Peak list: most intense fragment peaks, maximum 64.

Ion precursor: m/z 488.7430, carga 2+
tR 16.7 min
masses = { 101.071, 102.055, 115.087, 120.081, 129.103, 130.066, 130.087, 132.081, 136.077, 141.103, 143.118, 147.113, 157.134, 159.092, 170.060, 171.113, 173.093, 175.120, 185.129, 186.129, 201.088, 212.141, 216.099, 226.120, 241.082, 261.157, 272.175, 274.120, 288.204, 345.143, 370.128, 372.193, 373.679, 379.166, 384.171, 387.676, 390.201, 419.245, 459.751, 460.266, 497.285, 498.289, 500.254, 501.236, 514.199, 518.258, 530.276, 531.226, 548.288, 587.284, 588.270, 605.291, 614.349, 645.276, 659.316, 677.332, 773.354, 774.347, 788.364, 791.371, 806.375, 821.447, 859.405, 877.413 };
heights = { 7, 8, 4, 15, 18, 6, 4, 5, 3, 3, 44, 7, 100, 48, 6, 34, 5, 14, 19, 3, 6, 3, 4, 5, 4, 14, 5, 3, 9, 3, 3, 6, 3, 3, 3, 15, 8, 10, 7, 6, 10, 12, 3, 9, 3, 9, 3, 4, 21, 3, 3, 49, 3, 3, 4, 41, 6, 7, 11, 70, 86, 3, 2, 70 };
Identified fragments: {"y6": 806.38, "y7": 877.41, "a2": 143.12, "y5": 677.33, "b2": 171.11, "y4": 548.29, "y1": 175.12, "y6-18": 788.36, "y3": 419.25, "y2": 288.20, "immonium E": 102.06, "y5-18": 659.32, "y4-18": 530.28, "y7-18": 859.41}
Rank 1: VAEEEMLR (almost certain)
Molecular formula: C40H69N11O15S | Calculated monoisotopic mass: 975.4695 Da | Share of listed intensity explained: 39% | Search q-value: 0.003 | Protein match: Phosphoribosylformylglycinamidine cyclo-ligase (purM, A0A1M6IVA6) | Protein positions: 294-301 | Termini: one end was not made by the enzyme | Residues the ladder does not order: none

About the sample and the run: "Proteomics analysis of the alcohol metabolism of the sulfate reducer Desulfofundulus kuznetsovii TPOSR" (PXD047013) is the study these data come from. Sample from Desulfofundulus sp. TPOSR. Peptides were generated by digestion with trypsin. Mass spectrometer: Orbitrap Exploris 480. Fragmentation method: HCD.